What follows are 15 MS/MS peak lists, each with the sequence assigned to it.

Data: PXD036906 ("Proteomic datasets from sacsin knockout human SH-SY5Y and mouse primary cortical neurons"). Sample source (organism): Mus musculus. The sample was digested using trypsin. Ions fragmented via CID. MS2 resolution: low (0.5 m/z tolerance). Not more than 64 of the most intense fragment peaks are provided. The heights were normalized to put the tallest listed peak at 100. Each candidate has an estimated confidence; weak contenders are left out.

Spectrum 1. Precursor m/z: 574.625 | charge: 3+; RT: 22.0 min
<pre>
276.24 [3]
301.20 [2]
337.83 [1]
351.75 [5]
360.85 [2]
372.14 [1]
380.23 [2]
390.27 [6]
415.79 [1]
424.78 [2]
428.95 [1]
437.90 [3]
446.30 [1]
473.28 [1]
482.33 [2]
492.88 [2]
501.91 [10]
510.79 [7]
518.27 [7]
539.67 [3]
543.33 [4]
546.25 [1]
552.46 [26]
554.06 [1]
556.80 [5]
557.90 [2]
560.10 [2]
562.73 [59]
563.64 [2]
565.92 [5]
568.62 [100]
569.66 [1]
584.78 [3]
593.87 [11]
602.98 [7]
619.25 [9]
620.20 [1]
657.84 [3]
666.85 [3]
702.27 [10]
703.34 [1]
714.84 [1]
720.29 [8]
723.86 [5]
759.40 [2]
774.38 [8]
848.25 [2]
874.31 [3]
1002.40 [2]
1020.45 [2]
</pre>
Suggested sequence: (+229.16)-SQTGVGDQTTQNTR
Certainty: 99%
Lower-ranked matches: none found
PTMs: a TMT 6/10/11-plex tag on the N-terminus; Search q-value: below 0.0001; Source protein: Exocyst complex component 4 (Exoc4, O35382); Residues: 936-949
Marked peaks: y2+ 276.24 | y3+ 390.27 | y7++ 424.78 | b7++ 437.90 | b8-H2O++ 492.88 | b8++ or y9-H2O++ 501.91 | y9++ 510.79 | b9-H2O++ 543.33 | b9++ 552.46 | precursor-H2O+++ 568.62 | b10-H2O++ 593.87 | y5+ 619.25 | y5+ isotope 620.20 | b11-H2O++ 657.84 | b11++ 666.85 | b5+ or y6-H2O+ 702.27 | y6+ 720.29 | b12++ 723.86 | b6+ 759.40 | b13++ 774.38 | b7+ 874.31

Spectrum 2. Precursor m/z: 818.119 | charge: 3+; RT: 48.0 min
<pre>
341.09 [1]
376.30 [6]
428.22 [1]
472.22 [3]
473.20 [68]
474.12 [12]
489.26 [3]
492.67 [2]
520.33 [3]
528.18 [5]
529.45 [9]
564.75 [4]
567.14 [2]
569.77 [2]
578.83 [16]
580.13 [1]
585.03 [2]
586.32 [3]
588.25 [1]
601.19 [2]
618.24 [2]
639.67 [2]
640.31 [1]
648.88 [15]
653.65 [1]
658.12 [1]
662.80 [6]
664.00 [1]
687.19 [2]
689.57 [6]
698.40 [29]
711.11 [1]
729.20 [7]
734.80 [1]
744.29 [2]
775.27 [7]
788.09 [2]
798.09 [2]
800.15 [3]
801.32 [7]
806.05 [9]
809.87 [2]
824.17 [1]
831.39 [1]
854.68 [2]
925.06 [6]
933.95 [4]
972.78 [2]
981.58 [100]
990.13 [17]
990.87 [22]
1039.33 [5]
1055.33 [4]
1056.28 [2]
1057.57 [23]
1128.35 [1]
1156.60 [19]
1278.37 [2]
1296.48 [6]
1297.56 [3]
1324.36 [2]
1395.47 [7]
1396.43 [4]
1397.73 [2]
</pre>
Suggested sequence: (+229.16)-AASAAGASPAATPAAPESGTIPK(+229.16)
Certainty: 99%
Lower-ranked matches: none found
PTMs: a TMT 6/10/11-plex tag on the N-terminus and a TMT 6/10/11-plex tag on K23; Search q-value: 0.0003; Source protein: Alkyldihydroxyacetonephosphate synthase, peroxisomal (Agps, Q8C0I1); Residues: 50-72
Marked peaks: y1+ 376.30 | y2+ 473.20 | y2+ isotope 474.12 | b11++ 528.18 | y8++ 529.45 | y9++ 564.75 | b12-H2O++ 569.77 | b12++ 578.83 | y3+ 586.32 | y11-H2O++ 639.67 | y11++ 648.88 | b14++ 662.80 | b15++ 698.40 | b7+ 729.20 | y5+ 744.29 | b20-H2O++ 925.06 | b20++ 933.95 | b21-H2O++ 981.58 | b21++ 990.87 | b11+ 1055.33 | b11+ isotope 1056.28 | y8+ 1057.57 | b12+ 1156.60 | y11+ 1296.48 | y11+ isotope 1297.56 | b15+ 1395.47 | b15+ isotope 1396.43

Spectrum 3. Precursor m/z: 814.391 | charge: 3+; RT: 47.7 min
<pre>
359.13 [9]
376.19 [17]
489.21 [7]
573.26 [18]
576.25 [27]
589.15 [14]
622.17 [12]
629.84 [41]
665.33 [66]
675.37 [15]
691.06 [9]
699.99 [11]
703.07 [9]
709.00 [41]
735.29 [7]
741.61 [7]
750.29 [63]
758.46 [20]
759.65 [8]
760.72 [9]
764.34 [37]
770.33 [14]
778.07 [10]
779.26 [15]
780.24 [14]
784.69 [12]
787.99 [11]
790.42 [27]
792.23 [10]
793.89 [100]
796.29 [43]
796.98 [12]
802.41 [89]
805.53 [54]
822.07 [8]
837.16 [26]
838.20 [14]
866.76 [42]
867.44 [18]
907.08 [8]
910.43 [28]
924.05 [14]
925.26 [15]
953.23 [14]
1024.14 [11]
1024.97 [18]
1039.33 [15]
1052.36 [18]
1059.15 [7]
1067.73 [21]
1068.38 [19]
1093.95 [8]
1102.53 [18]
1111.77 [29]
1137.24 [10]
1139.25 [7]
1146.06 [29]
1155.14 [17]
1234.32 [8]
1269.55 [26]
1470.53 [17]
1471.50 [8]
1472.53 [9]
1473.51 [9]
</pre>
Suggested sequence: (+229.16)-SVSTSSPAGAAIASTSGASNNSSSN
Certainty: 90%
Lower-ranked matches: none found
PTMs: a TMT 6/10/11-plex tag on the N-terminus; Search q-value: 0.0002; Source protein: Serine/threonine-protein kinase tousled-like 2 (Tlk2, O55047); Residues: 694-718
Marked peaks: y6+ 622.17 | b12++ 629.84 | b13++ 665.33 | b5+ or y7-H2O+ 691.06 | b14-H2O++ 699.99 | y7+ or b14++ 709.00 | b15-H2O++ or a6+ 750.29 | b6+ 778.07 | b16-H2O++ 793.89 | b17-H2O++ 822.07 | y9+ 837.16 | y9+ isotope 838.20 | b18++ 866.76 | y10-NH3+ 907.08 | b19++ 910.43 | y10+ 924.05 | b21++ or y11+ 1024.97 | b22++ 1067.73 | b23-H2O++ 1102.53 | b23++ 1111.77 | b24-H2O++ 1146.06 | b24++ 1155.14

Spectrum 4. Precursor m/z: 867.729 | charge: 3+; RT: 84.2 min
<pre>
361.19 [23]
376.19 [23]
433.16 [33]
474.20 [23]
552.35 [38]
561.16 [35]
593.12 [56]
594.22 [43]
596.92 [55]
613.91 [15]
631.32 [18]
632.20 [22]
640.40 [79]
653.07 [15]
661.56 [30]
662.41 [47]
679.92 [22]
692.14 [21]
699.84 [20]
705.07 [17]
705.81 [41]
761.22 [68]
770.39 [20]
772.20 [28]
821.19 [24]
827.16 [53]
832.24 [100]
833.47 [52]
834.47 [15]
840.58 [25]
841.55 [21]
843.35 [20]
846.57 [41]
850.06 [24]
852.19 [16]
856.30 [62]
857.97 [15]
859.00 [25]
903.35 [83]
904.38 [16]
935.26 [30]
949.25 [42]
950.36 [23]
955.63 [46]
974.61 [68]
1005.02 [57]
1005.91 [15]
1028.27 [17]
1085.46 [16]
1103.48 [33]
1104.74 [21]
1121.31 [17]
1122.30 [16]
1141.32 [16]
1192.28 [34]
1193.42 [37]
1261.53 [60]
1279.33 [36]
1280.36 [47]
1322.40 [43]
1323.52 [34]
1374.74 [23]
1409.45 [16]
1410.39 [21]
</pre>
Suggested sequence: (+229.16)-ESC(+57.02)PMTWASPYIQEVC(+57.02)GNSR
Certainty: 99%
Lower-ranked matches: none found
PTMs: a TMT 6/10/11-plex tag on the N-terminus, carbamidomethylation on C3 and carbamidomethylation on C16; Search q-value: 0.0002; Source protein: Sorbin and SH3 domain-containing protein 2 (Sorbs2, Q3UTJ2); Residues: 496-515
Marked peaks: y4+ 433.16 | y5+ 593.12 | y11++ 661.56 | b10-H2O++ 679.92 | y6+ 692.14 | y12++ 705.07 | b11-H2O++ 761.22 | b11++ 770.39 | y7+ 821.19 | b12++ 827.16 | b6+ 935.26 | y8+ 949.25 | y8+ isotope 950.36 | b14++ 955.63 | b15++ 1005.02 | b7+ 1121.31 | b8+ 1192.28 | b9+ 1279.33 | y11+ 1322.40 | y11+ isotope 1323.52 | y12+ 1409.45

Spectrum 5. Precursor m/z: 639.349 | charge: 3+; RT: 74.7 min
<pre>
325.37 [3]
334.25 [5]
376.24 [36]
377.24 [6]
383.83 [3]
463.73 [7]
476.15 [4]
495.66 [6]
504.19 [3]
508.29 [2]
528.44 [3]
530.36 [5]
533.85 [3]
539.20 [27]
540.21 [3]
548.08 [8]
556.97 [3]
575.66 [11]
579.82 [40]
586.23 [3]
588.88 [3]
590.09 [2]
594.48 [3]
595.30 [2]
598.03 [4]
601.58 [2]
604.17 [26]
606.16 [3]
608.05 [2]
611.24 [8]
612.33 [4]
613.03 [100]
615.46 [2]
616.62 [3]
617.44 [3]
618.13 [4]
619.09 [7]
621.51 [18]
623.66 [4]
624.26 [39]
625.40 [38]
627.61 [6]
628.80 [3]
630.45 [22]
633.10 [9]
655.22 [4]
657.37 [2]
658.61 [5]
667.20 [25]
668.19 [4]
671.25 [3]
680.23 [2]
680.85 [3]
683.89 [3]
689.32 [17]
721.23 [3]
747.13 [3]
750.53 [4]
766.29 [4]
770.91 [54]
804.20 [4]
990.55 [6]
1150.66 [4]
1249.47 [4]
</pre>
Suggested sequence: (+229.16)-LLSNFGEC(+57.02)VQYK(+229.16)
Certainty: 99%
Lower-ranked matches: none found
PTMs: a TMT 6/10/11-plex tag on the N-terminus, carbamidomethylation on C8 and a TMT 6/10/11-plex tag on K12; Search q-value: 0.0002; Source protein: Nesprin-1 (Syne1, Q6ZWR6); Residues: 1227-1238
Marked peaks: y1+ 376.24 | y1+ isotope 377.24 | y6++ 528.44 | y2+ 539.20 | y2+ isotope 540.21 | y7-H2O++ or y7-NH3++ 548.08 | b8++ 575.66 | y8-H2O++ 621.51 | y8++ 630.45 | b4+ 657.37 | y3+ 667.20 | y3+ isotope 668.19 | b10++ 689.32 | y4+ 766.29 | b11++ 770.91 | b7+ 990.55 | b8+ 1150.66 | b9+ 1249.47

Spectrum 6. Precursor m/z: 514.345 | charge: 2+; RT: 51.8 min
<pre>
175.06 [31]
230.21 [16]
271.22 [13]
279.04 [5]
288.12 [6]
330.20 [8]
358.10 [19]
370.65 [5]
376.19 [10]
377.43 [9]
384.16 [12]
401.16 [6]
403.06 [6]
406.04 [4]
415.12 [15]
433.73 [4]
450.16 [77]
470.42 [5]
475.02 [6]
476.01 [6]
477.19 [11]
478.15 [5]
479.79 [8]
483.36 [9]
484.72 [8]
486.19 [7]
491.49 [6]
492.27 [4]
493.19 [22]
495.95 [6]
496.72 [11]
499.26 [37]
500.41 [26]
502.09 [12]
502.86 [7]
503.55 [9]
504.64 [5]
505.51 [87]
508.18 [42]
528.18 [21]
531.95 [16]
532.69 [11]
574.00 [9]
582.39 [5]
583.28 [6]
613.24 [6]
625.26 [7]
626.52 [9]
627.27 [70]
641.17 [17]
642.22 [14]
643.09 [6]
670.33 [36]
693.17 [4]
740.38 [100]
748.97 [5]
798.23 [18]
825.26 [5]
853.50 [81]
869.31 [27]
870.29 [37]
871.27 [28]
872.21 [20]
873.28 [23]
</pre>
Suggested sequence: (+229.16)-QGLVLLR
Certainty: 98%
Lower-ranked matches: none found
PTMs: a TMT 6/10/11-plex tag on the N-terminus; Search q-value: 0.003; Source protein: Protein FAM234B (Fam234b, Q8BYI8); Residues: 408-414
Marked peaks: y1+ 175.06 | y2+ 288.12 | a1+ 330.20 | b1+ 358.10 | y3-NH3+ 384.16 | y3+ 401.16 | b2+ 415.12 | precursor-H2O++ 505.51 | b3+ 528.18 | y5+ 613.24 | b4+ 627.27 | y6+ 670.33 | b5+ 740.38 | b6+ 853.50

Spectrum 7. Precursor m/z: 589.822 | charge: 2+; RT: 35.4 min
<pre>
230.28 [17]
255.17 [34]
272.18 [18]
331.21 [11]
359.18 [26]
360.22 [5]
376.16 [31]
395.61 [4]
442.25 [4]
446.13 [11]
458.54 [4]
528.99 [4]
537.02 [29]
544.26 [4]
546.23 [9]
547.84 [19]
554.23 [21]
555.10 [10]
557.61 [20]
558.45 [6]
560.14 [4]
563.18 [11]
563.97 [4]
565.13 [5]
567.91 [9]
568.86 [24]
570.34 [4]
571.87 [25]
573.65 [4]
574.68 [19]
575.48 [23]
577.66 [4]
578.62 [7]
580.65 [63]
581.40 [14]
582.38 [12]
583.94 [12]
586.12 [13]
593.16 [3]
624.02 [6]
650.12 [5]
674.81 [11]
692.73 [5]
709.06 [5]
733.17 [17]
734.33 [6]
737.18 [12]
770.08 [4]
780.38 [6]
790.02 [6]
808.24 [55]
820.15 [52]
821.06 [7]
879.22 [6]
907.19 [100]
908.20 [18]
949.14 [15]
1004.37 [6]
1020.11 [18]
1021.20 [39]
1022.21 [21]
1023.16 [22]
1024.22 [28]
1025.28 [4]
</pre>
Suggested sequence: (+229.16)-ESFGSAVPR
Certainty: 99%
Lower-ranked matches: none found
PTMs: a TMT 6/10/11-plex tag on the N-terminus; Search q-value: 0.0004; Source protein: Transcription factor 20 (Tcf20, Q9EPQ8); Residues: 740-748
Marked peaks: y2+ 272.18 | a1+ 331.21 | b1+ 359.18 | b1+ isotope 360.22 | y4+ 442.25 | b2+ 446.13 | y5+ 528.99 | a3+ 565.13 | precursor-H2O++ 580.65 | y6+ 586.12 | b3+ 593.16 | b4+ 650.12 | y7+ 733.17 | y7+ isotope 734.33 | b5+ 737.18 | b6+ 808.24 | y8+ 820.15 | y8+ isotope 821.06 | a7+ 879.22 | b7+ 907.19 | b7+ isotope 908.20 | b8+ 1004.37

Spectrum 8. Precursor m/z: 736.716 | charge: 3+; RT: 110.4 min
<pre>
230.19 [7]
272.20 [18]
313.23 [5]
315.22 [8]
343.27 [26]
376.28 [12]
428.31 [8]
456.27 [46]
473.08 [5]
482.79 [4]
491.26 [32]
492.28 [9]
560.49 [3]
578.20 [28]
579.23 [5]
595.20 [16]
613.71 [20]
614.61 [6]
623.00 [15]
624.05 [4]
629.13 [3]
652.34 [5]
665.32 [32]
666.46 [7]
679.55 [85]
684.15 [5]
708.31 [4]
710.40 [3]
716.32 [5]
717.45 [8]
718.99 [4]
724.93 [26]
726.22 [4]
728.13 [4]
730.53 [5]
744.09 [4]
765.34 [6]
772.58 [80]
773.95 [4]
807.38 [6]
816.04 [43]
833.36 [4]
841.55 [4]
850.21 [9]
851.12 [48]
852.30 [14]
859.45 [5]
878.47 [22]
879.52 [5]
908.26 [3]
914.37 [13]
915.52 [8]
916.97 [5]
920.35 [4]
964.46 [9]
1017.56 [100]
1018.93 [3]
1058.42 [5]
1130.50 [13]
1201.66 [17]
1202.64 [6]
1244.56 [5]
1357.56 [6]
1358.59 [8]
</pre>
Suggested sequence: (+229.16)-DDGNIAVGSWLWSSDK(+229.16)
Certainty: 99%
Lower-ranked matches: none found
PTMs: a TMT 6/10/11-plex tag on the N-terminus and a TMT 6/10/11-plex tag on K16; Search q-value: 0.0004; Source protein: G-protein coupled receptor-associated sorting protein 1 (Gprasp1, Q5U4C1); Residues: 894-909
Marked peaks: y1+ 376.28 | y6++ 482.79 | y2+ 491.26 | y2+ isotope 492.28 | y3+ 578.20 | y3+ isotope 579.23 | b10-H2O++ 613.71 | b10++ 623.00 | y4+ 665.32 | y4+ isotope 666.46 | b11++ 679.55 | a5+ 716.32 | b5-H2O+ 726.22 | b12++ 772.58 | b13++ 816.04 | y5-H2O+ 833.36 | b14-H2O++ 850.21 | b14++ 859.45 | b7+ 914.37 | b7+ isotope 915.52 | b15++ 916.97 | y6+ 964.46 | b9+ 1058.42 | b10+ 1244.56 | b11+ 1357.56

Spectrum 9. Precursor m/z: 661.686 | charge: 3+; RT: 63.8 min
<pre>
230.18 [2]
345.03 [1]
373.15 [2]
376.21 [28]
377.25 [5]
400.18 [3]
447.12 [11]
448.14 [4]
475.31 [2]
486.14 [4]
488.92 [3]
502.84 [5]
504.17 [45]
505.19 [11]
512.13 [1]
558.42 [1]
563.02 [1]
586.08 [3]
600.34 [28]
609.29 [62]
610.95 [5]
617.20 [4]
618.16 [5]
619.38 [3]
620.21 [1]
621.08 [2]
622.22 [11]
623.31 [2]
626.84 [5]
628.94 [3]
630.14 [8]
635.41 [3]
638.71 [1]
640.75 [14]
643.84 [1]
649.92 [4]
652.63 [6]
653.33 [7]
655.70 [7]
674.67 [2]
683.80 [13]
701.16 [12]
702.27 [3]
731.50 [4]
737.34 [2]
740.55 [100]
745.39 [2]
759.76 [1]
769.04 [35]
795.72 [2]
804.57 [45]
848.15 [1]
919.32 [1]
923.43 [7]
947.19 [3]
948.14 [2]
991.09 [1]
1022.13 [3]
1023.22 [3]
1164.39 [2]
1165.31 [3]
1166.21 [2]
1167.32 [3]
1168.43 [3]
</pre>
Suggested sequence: (+229.16)-SATEGPSYSEQLGAK(+229.16)
Certainty: 99%
Lower-ranked matches: none found
PTMs: a TMT 6/10/11-plex tag on the N-terminus and a TMT 6/10/11-plex tag on K15; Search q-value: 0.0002; Source protein: Cyclin-dependent kinase-like 5 (Cdkl5, A0A0G2JGW6); Residues: 919-933
Marked peaks: y5++ 373.15 | y1+ 376.21 | y1+ isotope 377.25 | y2+ 447.12 | y2+ isotope 448.14 | y3-H2O+ 486.14 | y3+ 504.17 | y3+ isotope 505.19 | y4-NH3+ or b4-H2O+ 600.34 | y4+ 617.20 | b4+ 618.16 | precursor-H2O+++ 655.70 | b11++ or y11++ 683.80 | b12++ 740.55 | b13++ 769.04 | b14++ 804.57

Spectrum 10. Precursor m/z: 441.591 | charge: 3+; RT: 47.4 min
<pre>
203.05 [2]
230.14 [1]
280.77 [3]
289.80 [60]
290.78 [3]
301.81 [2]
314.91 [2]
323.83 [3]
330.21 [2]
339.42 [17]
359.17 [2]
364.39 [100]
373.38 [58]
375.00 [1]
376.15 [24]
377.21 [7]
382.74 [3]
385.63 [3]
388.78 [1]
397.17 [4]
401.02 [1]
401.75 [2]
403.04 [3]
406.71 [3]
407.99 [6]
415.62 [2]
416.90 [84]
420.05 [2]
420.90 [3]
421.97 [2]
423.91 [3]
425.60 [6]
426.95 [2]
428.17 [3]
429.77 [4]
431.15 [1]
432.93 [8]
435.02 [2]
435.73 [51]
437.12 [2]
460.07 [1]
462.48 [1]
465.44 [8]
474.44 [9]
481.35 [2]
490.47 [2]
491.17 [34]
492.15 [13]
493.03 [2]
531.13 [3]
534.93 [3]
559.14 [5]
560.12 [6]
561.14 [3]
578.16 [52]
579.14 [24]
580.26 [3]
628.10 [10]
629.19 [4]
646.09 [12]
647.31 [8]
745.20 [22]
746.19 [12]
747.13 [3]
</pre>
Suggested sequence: (+229.16)-TEVSVSDK(+229.16)
Certainty: 98%
Lower-ranked matches: none found
PTMs: a TMT 6/10/11-plex tag on the N-terminus and a TMT 6/10/11-plex tag on K8; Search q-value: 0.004; Source protein: N-acylneuraminate cytidylyltransferase (Cmas, Q99KK2); Residues: 341-348
Marked peaks: y3++ 289.80 | y4++ 339.42 | b5-H2O++ 364.39 | b5++ 373.38 | y1+ 376.15 | y1+ isotope 377.21 | y5++ 382.74 | b6++ 416.90 | precursor-H2O+++ 435.73 | b7++ 474.44 | y2+ 491.17 | y2+ isotope 492.15 | a3+ 531.13 | b3+ 559.14 | y3+ 578.16 | y3+ isotope 579.14 | b4-H2O+ 628.10 | b4-H2O+ isotope 629.19 | b4+ 646.09 | b5+ 745.20 | b5+ isotope 746.19

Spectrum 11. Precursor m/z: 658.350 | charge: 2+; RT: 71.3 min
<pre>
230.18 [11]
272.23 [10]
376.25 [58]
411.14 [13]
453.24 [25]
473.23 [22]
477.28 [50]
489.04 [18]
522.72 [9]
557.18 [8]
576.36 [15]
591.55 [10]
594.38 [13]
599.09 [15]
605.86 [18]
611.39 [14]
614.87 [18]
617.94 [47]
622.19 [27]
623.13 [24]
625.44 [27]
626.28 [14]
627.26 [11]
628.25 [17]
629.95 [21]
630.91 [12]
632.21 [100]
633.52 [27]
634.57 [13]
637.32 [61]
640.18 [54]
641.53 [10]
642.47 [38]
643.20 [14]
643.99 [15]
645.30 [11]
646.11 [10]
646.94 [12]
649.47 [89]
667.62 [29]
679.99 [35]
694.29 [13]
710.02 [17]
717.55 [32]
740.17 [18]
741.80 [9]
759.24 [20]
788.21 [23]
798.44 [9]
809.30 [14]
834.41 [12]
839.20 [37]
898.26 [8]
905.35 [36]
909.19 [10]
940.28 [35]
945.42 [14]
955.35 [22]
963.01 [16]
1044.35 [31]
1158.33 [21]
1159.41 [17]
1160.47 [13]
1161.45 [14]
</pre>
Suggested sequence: (+229.16)-MGGFHWVPR
Certainty: 90%
Lower-ranked matches: none found
PTMs: a TMT 6/10/11-plex tag on the N-terminus; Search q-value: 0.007
Marked peaks: y2+ 272.23 | y4+ 557.18 | b4+ 622.19 | precursor-H2O++ 649.47 | y5+ 694.29 | b5+ 759.24 | y7+ 898.26 | b6+ 945.42 | y8+ 955.35 | b7+ 1044.35

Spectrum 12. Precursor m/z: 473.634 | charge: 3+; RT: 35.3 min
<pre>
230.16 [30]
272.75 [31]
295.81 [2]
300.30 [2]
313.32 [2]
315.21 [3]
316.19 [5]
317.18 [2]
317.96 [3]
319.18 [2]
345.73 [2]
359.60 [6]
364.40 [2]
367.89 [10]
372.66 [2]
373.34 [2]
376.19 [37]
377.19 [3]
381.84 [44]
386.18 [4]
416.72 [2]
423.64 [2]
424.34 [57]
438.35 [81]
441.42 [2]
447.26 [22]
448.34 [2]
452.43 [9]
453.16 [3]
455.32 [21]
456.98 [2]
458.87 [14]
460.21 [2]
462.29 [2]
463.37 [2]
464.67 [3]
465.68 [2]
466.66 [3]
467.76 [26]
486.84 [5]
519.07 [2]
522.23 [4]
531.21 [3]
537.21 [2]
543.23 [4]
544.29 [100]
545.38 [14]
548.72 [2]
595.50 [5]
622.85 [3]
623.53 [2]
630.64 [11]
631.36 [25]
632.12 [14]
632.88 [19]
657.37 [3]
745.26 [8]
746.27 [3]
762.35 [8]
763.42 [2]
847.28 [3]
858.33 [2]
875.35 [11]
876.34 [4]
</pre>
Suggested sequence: (+229.16)-RFTQIPAK(+229.16)
Certainty: 99%
Lower-ranked matches: none found
PTMs: a TMT 6/10/11-plex tag on the N-terminus and a TMT 6/10/11-plex tag on K8; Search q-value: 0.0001; Source protein: Calmodulin-regulated spectrin-associated protein 3 (Camsap3, Q80VC9); Residues: 1213-1220
Marked peaks: y3++ 272.75 | y1+ 376.19 | y1+ isotope 377.19 | b4++ 381.84 | b1+ 386.18 | b5++ 438.35 | y2+ 447.26 | y2+ isotope 448.34 | precursor-H2O+++ 467.76 | b6++ 486.84 | b7++ 522.23 | y3+ 544.29 | y3+ isotope 545.38 | y4+ 657.37 | b4+ 762.35 | b4+ isotope 763.42 | b5+ 875.35 | b5+ isotope 876.34

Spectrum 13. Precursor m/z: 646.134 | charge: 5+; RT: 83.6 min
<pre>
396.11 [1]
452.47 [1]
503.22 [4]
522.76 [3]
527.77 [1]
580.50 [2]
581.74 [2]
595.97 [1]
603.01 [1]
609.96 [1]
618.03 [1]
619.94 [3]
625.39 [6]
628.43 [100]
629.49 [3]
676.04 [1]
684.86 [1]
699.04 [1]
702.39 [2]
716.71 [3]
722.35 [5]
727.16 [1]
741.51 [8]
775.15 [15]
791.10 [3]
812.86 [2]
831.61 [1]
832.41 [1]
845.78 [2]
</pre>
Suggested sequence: (+229.16)-MLEMGITGPEGHVLSRPEELEAEAVFR
Certainty: 90%
Lower-ranked matches: none found
PTMs: a TMT 6/10/11-plex tag on the N-terminus; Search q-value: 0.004; Source protein: Dihydropyrimidinase-related protein 3 (Dpysl3, Q62188); Residues: 212-238
Marked peaks: y16+++ 628.43 | y20+++ 741.51 | y21+++ 775.15

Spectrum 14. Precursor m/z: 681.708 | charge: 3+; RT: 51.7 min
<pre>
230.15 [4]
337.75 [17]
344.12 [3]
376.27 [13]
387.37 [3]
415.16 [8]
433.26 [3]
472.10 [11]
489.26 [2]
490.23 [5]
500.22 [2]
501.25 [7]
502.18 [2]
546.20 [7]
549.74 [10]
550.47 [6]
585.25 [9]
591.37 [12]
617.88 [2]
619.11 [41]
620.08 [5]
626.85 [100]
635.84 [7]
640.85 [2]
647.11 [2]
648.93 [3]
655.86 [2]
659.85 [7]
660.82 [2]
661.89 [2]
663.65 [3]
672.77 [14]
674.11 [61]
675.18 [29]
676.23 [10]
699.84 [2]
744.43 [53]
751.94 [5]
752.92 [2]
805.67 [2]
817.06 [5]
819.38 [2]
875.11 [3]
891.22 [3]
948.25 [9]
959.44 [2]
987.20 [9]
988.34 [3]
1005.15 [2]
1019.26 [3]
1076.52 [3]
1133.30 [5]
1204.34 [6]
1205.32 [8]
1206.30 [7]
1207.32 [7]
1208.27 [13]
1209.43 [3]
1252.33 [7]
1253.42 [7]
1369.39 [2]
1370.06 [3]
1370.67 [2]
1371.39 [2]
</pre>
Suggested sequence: (+229.16)-TGLPGNDDVATVPSGGK(+229.16)
Certainty: 90%
Lower-ranked matches: none found
PTMs: a TMT 6/10/11-plex tag on the N-terminus and a TMT 6/10/11-plex tag on K17; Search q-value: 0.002; Source protein: Teneurin-2 (Tenm2, Q9WTS5); Residues: 420-436
Marked peaks: y5++ 337.75 | y1+ 376.27 | y6++ 387.37 | y2-H2O+ 415.16 | y2+ 433.26 | y3-H2O+ 472.10 | y3+ 490.23 | b3+ 501.25 | b3+ isotope 502.18 | b9++ 549.74 | b10++ 585.25 | b11-H2O++ 626.85 | b11++ 635.84 | y5+ 674.11 | y5+ isotope 675.18

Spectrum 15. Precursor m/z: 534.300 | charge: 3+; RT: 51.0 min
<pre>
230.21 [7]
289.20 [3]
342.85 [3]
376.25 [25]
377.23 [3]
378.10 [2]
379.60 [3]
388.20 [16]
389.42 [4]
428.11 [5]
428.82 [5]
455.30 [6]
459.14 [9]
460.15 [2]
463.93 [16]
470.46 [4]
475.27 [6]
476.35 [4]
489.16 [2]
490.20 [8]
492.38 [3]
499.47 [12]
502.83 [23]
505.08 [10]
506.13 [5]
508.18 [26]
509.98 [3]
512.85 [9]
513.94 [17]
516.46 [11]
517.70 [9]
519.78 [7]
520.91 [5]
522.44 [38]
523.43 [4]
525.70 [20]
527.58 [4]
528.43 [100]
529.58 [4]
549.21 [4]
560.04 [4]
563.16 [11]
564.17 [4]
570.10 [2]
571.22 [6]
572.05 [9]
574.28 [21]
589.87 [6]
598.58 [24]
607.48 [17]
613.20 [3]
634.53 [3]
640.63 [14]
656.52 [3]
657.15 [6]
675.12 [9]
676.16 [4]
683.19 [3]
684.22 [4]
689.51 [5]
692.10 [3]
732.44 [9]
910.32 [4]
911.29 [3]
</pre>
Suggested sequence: (+229.16)-ELVLNGADTAVNR
Certainty: 99%
Lower-ranked matches: none found
PTMs: a TMT 6/10/11-plex tag on the N-terminus; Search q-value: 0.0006; Source protein: Probable E3 ubiquitin-protein ligase HERC4 (Herc4, Q6PAV2); Residues: 878-890
Marked peaks: y2+ 289.20 | y3+ 388.20 | y4+ or y9++ 459.14 | b7++ 463.93 | precursor-H2O+++ 528.43 | b3+ 571.22 | b9++ 572.05 | b10++ 607.48 | y6+ 675.12 | y6+ isotope 676.16 | b4+ 684.22